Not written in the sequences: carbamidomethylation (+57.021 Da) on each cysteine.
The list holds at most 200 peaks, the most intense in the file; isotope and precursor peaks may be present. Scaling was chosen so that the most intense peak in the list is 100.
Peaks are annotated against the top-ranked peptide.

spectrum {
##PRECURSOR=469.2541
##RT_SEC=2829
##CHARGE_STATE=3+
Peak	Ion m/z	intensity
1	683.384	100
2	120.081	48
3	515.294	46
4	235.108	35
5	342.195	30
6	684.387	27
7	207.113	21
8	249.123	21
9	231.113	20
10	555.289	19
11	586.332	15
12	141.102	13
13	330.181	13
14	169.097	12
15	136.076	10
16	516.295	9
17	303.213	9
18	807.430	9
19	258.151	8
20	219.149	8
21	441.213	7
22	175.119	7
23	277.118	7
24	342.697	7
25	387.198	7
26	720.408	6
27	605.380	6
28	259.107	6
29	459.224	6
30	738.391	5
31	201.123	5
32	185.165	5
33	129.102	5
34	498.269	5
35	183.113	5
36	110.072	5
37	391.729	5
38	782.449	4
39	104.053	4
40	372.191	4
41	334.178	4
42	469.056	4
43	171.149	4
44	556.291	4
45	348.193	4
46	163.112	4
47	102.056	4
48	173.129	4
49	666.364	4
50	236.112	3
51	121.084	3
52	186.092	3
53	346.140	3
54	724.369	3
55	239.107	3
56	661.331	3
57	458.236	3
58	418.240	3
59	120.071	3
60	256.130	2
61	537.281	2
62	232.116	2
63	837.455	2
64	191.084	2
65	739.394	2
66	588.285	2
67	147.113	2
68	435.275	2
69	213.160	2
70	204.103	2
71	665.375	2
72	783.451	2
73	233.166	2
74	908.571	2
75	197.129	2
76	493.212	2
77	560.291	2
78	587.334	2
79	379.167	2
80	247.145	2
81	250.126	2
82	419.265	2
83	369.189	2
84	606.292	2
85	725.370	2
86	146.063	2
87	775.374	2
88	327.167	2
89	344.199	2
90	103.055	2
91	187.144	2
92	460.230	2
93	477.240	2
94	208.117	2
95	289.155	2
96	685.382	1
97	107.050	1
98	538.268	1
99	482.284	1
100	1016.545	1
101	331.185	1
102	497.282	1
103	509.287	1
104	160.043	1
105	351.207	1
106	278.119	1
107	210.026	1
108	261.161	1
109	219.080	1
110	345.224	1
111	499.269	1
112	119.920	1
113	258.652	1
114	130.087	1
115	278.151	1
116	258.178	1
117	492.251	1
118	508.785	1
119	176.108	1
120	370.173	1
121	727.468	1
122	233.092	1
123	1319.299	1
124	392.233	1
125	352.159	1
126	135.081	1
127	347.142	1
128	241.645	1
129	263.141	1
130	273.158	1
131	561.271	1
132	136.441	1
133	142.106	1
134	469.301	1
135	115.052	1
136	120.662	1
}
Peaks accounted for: y1+ 147.113 | y2+ 303.213 | y3+ 418.240 | y4+ 515.294 | y4++ 258.151 | y5+ 586.332 | y6+ 683.384 | y6++ 342.195 | y7+ 782.449 | y7++ 391.729 | y9+ 1016.545 | y9++ 508.785 | b2+ 277.118 | b4+ 477.240 | y1-H2O+ 129.102 | y1-NH3+ 130.087 | y4-H2O+ 497.282 | y4-NH3+ 498.269 | y6-H2O+ 665.375 | y6-NH3+ 666.364 | b2-H2O+ 259.107 | b3-H2O+ 372.191 | b4-H2O+ 459.224 | b5-H2O+ 606.292 | a1+ 102.056 | a2+ 249.123 | int PA-CO 141.102 | int PA 169.097 | int LS-CO 173.129 | int LS-H2O 183.113 | int VP 197.129 | int LS 201.123 | int SF-CO 207.113 | int FV-CO 219.149 | int FL-CO 233.166 | int SF 235.108 | int FV 247.145 | int FL 261.161 | int FLS-H2O 330.181 | int SFV 334.178 | int FVP 344.199 | int FLS 348.193 | int PDR 369.189 | int PAPDR 537.281 | F immonium 120.081 | F immonium isotope 121.084 | int PA-CO isotope 142.106 | int SF-CO isotope 208.117 | int SF isotope 236.112 | a2+ isotope 250.126 | y4++ isotope 258.652 | b2+ isotope 278.119 | int FLS-H2O isotope 331.185 | y6++ isotope 342.697 | y7++ isotope 392.233 | b4-H2O+ isotope 460.230 | y4-NH3+ isotope 499.269 | y9++ isotope 509.287 | y4+ isotope 516.295 | y5+ isotope 587.334 | y6+ isotope 684.387 | y7+ isotope 783.451
First choice: EFLSFVPAPDRK
Estimated confidence: very high, 99%
Elemental formula: C66H100N16O18
Theoretical neutral mass: 1404.7402 Da
Mass error: +0.2 ppm
Bonds covered: 10 of 11
Species: Homo sapiens
Measured neutral mass: 1404.740 Da
Peptide ends: one end was not made by the enzyme
Residues whose order the peaks leave open: E1-F2

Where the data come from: Digestion protease: trypsin. Note that the data were acquired on Q Exactive with HCD fragmentation.